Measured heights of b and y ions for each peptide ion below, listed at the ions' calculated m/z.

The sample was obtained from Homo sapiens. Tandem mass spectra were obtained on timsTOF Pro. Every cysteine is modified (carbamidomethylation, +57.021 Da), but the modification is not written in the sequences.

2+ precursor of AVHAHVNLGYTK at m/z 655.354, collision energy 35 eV
'308.172' '579' b3
'379.209' '526' b4
'468.245' '692' y4
'581.329' '620' y5
'615.336' '703' b6
'695.372' '703' y6
'729.379' '408' b7
'794.441' '414' y7
'899.485' '620' b9
'931.500' '999' y8
'1002.537' '343' y9
'1062.548' '260' b10
'1163.596' '449' b11

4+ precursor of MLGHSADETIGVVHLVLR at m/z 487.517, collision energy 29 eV
'288.203' '442' y2
'319.211' '854' y5(2+)
'387.271' '709' y3
'439.212' '622' b4
'471.703' '999' b9(2+)
'500.355' '391' y4
'503.332' '601' y9(2+)
'553.856' '579' y10(2+)
'637.414' '550' y5
'712.308' '731' b7
'736.483' '174' y6
'835.551' '558' y7
'841.351' '500' b8
'892.573' '601' y8
'942.399' '398' b9
'1005.657' '630' y9
'1235.747' '413' y11

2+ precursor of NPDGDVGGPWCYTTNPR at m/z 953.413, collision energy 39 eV
'272.172' '566' y2
'327.130' '793' b3
'386.215' '613' y3
'499.178' '326' b5
'588.310' '373' y5
'598.247' '673' b6
'655.268' '453' b7
'712.290' '899' b8
'751.373' '606' y6
'911.404' '306' y7
'995.422' '746' b10
'1155.452' '280' b11
'1194.536' '599' y9
'1251.557' '306' y10
'1308.579' '619' y11
'1318.516' '286' b12
'1579.696' '999' y14
'1634.654' '393' b15